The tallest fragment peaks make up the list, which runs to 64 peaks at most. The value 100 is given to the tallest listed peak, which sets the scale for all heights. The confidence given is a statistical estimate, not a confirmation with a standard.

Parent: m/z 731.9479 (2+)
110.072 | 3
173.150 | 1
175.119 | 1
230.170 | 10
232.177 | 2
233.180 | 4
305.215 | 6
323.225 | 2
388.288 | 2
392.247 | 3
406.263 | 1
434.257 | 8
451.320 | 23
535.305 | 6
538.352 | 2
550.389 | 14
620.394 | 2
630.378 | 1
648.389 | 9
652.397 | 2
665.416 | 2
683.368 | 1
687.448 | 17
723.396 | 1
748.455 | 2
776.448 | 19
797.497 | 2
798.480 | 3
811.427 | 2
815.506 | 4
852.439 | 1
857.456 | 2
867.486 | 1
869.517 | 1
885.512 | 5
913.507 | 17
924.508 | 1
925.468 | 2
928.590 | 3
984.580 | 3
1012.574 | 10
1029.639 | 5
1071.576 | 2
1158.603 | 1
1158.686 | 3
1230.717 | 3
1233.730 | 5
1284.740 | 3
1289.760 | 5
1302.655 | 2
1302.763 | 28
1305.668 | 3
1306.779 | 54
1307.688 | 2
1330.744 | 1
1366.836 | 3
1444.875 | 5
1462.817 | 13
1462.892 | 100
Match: (tmtpro)-ETLQHVK(tmtpro) (0.99)
Mods: a TMTpro tag on the N-terminus and a TMTpro tag on K7 | Chemical formula: C53[13C]14H113N13[15N]4O18 | Precursor mass error: +0.8 ppm | Matched intensity: 60% | Bond coverage: 6 of 6 | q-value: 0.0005 | Species: Python bivittatus | Observed mass: 1461.881 Da
Assigned peaks: {"110.07": "H immonium", "305.22": "cleaved tag", "406.26": "a1", "434.26": "b1", "451.32": "y1", "535.31": "b2", "550.39": "y2", "620.39": "a3", "630.38": "b3-H2O", "648.39": "b3", "687.45": "y3", "748.46": "a4", "776.45": "b4", "797.50": "y4-H2O", "798.48": "y4-NH3", "815.51": "y4", "885.51": "a5", "913.51": "b5", "928.59": "y5", "984.58": "a6", "1012.57": "b6", "1029.64": "y6", "1462.89": "prec"}

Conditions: organism=Python bivittatus. Sample details: material: heart ventricle tissue; mixed: pooled feeding timepoints (TMT multiplex). For digestion, trypsin was used. Instrument for these spectra: Q Exactive HF-X. Multiply charged fragments may be listed at their singly charged m/z, since the data were charge-deconvoluted.